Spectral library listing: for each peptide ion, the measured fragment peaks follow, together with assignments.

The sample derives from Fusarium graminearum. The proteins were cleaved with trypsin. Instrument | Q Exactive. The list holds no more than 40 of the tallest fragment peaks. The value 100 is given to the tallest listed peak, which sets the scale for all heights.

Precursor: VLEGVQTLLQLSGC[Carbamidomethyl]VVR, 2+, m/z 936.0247
```
129.103(7)
175.120(15) = y1
185.165(30) = a2
187.071(8) = internal EG
213.160(22) = b2
215.139(6) = internal TL
228.135(7) = internal VQ
230.114(8) = internal QT
243.135(6) = internal LE
274.187(8) = y2
286.142(15) = internal EGV
300.157(8) = internal LEG
371.230(11) = a4
385.210(10)
386.205(8) = internal GVQT
399.224(27) = b4
453.274(6)
470.299(14) = a5
498.295(9) = b5
533.283(6) = y4
590.310(28) = y5
610.323(10)
628.340(6)
677.342(62) = y6
709.393(7) = b7-H2O
790.426(53) = y7
822.477(8) = b8-H2O
900.478(6) = y8-H2O
901.458(11) = y8-NH3
918.487(73) = y8
954.558(6)
1031.570(100) = y9
1144.656(53) = y10
1245.706(70) = y11
1355.754(8) = y12-H2O
1356.736(16) = y12-NH3
1373.763(81) = y12
1472.811(11)
1529.858(18) = y14
1658.893(9) = y15
```
How sure: 99%

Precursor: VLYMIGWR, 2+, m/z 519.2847
```
72.082(67) = Imm-V
73.048(10)
84.082(4)
86.097(85) = Imm-L/I
91.059(6)
104.053(5) = Imm-M
120.081(14)
136.076(48) = Imm-Y
149.045(23)
159.092(9) = Imm-W
159.113(5)
167.056(22)
175.120(19) = y1
185.165(91) = a2
213.160(43) = b2
219.113(12)
221.085(4)
223.064(5)
239.096(6)
244.109(7) = internal GW
249.160(7) = internal LY-CO
267.116(15) = internal YM-CO
277.156(7) = internal LY
281.052(20)
295.112(11) = internal YM
299.062(91)
344.171(6) = y2-NH3
344.977(21)
359.029(12)
376.225(9) = b3
401.196(7) = y3-NH3
415.038(19)
418.221(28) = y3
448.256(5)
514.279(7) = y4-NH3
531.306(41) = y4
662.346(50) = y5
825.410(100) = y6
827.406(4)
938.495(13) = y7
```
How sure: 99%